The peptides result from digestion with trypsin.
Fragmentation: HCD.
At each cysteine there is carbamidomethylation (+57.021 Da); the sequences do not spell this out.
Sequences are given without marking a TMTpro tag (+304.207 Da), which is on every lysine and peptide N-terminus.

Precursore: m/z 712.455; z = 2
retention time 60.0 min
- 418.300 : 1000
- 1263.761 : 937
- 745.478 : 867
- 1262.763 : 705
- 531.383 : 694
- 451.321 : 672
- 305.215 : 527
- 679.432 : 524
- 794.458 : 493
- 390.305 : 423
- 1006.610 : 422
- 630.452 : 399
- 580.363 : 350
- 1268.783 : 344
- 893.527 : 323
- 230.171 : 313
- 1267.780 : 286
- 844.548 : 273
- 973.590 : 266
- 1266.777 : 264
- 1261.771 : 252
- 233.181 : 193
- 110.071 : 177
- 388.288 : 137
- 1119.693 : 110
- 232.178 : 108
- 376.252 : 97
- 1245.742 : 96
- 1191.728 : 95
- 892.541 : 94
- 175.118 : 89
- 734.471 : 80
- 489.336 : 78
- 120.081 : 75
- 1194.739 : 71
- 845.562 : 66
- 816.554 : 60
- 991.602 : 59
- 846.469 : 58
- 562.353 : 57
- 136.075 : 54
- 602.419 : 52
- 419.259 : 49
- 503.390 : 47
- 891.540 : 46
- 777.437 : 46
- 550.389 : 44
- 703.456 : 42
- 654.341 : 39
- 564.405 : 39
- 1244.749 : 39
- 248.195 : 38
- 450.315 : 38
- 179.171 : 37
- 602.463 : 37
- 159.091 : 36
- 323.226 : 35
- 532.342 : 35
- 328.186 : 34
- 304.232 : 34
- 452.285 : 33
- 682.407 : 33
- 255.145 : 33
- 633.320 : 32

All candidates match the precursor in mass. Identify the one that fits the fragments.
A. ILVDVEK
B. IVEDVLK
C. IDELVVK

Option A.

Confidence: high, 99%
Interpreted peaks: {"y1": 451.321, "y2": 580.363, "y3": 679.432, "y4": 794.458, "y5": 893.527, "y6": 1006.610, "b1": 418.300, "b2": 531.383, "b3": 630.452, "b4": 745.478, "b5": 844.548, "b6": 973.590, "y2-18": 562.353, "y4-17": 777.437, "a1": 390.305, "a2": 503.390, "a3": 602.463, "a5": 816.554, "prec-18^2+": 703.456, "int LVD": 328.186, "whole tag": 305.215}